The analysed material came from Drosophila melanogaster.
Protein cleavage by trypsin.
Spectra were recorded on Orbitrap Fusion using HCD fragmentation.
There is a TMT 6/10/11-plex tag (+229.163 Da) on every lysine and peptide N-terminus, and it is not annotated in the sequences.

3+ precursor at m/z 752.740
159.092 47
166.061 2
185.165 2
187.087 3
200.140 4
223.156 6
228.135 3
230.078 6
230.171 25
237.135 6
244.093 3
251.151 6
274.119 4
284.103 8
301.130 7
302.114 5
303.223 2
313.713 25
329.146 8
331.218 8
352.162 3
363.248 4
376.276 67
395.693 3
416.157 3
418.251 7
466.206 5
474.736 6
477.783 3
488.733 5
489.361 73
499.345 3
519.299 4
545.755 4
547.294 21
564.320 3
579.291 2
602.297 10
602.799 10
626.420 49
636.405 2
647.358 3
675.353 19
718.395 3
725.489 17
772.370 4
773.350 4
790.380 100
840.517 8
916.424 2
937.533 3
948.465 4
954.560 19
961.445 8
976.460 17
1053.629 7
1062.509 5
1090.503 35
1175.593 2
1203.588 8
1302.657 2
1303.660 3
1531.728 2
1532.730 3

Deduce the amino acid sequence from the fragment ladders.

The neutral mass is 2255.198 Da for the 3+ precursor at m/z 752.740.

y series, C-terminal residue first, counted from water plus a proton (19.018):
y1 376.276: +357.258 = K(+229.16)
y2 489.361: +113.085 = L/I
y3 626.420: +137.059 = H
y4 725.489: +99.069 = V
y5 840.517: +115.028 = D
y6 954.560: +114.043 = N
y7 1053.629: +99.069 = V
Intact peptide (MH+) less the final y ion: 1202.58 = an unassigned stretch

b series read N-terminus first; origin at a proton (1.007):
b1 331.218: +330.211 = T with the terminal +229.16
b2 418.251: +87.033 = S
b3 547.294: +129.043 = E
b4 675.353: +128.059 = Q
b5 790.380: +115.027 = D
b6 976.460: +186.080 = W
b7 1090.503: +114.043 = N
b8 1203.588: +113.085 = L/I
b9 1302.657: +99.069 = V
b11 1531.728: +229.071 = a gap that could be D + N

For the matched peptide, TSEQDWNLVNDVHLK, the calculated mass is 2255.195 Da. Caveat: nothing in these steps tells L from I.

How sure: 0.99
Assigned peaks: immonium W 159.09; int NL-CO 200.14; int HL-CO 223.16; int NL 228.14; int ND 230.08; tag ion 230.17; int VH 237.14; int QD 244.09; int HL 251.15; int DW-CO 274.12; int WN 301.13; int DW 302.11; a1 303.22; y3 2+ 313.71; int VND 329.15; b1 331.22; int DVH 352.16; y4 2+ 363.25; y1 376.28; int DWN 416.16; b2 418.25; int NDVH 466.21; y6 2+ 477.78; y2 489.36; a3 519.30; b3 547.29; y3 626.42; a4 647.36; b4 675.35; y4 725.49; b5-H2O 772.37; b5-NH3 773.35; b5 790.38; y5 840.52; y6-NH3 937.53; a6 948.47; y6 954.56; b6 976.46; y7 1053.63; a7 1062.51; b7 1090.50; a8 1175.59; b8 1203.59; b9 1302.66; b9 M+1 1303.66; b11 1531.73; b11 M+1 1532.73